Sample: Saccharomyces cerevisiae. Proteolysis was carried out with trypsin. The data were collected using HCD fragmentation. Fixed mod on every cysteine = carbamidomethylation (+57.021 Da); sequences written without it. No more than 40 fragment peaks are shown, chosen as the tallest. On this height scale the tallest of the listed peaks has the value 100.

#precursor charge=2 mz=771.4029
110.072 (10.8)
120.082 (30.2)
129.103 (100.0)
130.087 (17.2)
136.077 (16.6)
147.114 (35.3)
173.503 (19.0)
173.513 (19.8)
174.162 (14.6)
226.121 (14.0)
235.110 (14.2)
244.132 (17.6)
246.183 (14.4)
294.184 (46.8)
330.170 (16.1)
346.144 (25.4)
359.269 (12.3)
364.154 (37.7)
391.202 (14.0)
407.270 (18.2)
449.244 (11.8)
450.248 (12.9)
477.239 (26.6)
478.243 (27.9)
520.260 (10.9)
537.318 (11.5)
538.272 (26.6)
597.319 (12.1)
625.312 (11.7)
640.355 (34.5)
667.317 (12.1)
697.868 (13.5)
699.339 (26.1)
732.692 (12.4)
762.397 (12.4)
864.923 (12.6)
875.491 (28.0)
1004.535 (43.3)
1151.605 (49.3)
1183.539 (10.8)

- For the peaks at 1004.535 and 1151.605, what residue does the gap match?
  Subtraction gives 147.070, which matches the residue mass of phenylalanine (F) (147.068).

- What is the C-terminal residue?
  It is lysine (K).

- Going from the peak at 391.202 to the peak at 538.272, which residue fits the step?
  For a gap of 147.070, the match is phenylalanine (F), with residue mass 147.068.

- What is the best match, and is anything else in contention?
  - FDKFETESAQLVK (0.99)

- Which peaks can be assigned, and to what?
  120.082 -> imm F | 129.103 -> y(1)-H2O | 130.087 -> y(1)-NH3 | 147.114 -> y(1) | 235.110 -> a(2) | 244.132 -> internal DK | 246.183 -> y(2) | 359.269 -> y(3) | 391.202 -> b(3) | 520.260 -> b(4)-H2O | 538.272 -> b(4) | 640.355 -> y(11)(2+) | 667.317 -> b(5) | 697.868 -> y(12)(2+) | 762.397 -> precursor-H2O(2+) | 875.491 -> y(8) | 1004.535 -> y(9) | 1151.605 -> y(10) | 1183.539 -> b(10)

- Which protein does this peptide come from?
  Pentafunctional AROM polypeptide (ARO1, P08566), residues 1338 to 1350.